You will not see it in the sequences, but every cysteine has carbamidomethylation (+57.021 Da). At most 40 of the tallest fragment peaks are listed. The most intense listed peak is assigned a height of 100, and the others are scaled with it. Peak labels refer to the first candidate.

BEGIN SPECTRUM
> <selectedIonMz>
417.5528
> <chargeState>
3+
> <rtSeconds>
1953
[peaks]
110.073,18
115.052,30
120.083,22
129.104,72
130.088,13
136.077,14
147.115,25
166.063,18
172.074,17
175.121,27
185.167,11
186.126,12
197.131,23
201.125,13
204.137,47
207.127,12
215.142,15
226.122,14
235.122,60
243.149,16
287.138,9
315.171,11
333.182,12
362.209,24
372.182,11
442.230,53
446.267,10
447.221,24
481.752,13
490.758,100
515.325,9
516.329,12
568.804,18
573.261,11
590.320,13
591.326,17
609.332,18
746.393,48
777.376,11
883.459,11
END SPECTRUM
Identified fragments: 147.12 -> y1 +K, 204.14 -> y2 +G, 333.18 -> y3 +E, 446.27 -> y4 +L, 609.33 -> y5 +Y, 746.39 -> y6 +H, 883.46 -> y7 +H, 442.23 -> y7^2+, 490.76 -> y8^2+ +P, 568.80 -> y10^2+ +GV, 115.05 -> b1 +[Carbamyl]-A, 172.07 -> b2 +G, 129.10 -> y1-H2O, 130.09 -> y1-NH3, 186.13 -> y2-H2O, 315.17 -> y3-H2O, 591.33 -> y5-H2O, 481.75 -> y8-H2O^2+, 243.15 -> a3, 197.13 -> internal-VP, 207.13 -> internal-PH-CO, 235.12 -> internal-PH, 372.18 -> internal-PHH, 777.38 -> internal-PHHYLE, 110.07 -> Imm-H, 136.08 -> Imm-Y
Sequence: [Carbamyl]-AGVPHHYLEGK (strong)
Matched intensity: 76% | Measured neutral mass: 1249.637 Da | Order taken from the database: none

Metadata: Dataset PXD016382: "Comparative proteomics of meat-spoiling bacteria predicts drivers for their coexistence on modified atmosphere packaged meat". The sample: material: bacterial cells; medium: meat simulation medium; time: exponential growth phase. Digestion enzyme: trypsin. Mass spectrometer: Q Exactive HF-X. Fragmentation method: HCD.